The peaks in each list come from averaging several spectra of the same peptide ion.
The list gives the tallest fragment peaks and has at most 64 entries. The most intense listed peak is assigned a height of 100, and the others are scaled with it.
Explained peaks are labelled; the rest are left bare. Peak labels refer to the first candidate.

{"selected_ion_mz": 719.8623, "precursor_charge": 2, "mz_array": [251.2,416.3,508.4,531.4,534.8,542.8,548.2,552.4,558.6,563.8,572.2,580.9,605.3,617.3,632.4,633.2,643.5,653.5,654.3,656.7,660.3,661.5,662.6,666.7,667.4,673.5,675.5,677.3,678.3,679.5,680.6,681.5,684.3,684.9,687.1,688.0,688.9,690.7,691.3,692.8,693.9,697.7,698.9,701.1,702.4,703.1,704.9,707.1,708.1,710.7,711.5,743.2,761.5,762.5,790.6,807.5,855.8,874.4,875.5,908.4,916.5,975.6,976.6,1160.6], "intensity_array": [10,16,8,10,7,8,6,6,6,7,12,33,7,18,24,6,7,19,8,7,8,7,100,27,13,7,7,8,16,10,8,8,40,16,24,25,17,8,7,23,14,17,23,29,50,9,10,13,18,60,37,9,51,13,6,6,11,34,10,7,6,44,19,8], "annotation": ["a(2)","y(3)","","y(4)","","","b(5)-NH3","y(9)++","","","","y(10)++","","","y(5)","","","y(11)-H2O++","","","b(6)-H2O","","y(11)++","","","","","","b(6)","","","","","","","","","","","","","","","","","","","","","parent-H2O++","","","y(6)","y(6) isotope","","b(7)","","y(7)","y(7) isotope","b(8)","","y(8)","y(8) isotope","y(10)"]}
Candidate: DYGQTIETDIKR
Probability: 0.99
Share of listed intensity explained: 45% | Backbone bonds with an ion: 9 of 11 | Residues the ladder does not order: I10-R12

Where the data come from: In terms of species, the sample is from Schizosaccharomyces pombe. The experiment used CID for fragmentation. Expect fragment mass errors of up to 0.5 m/z.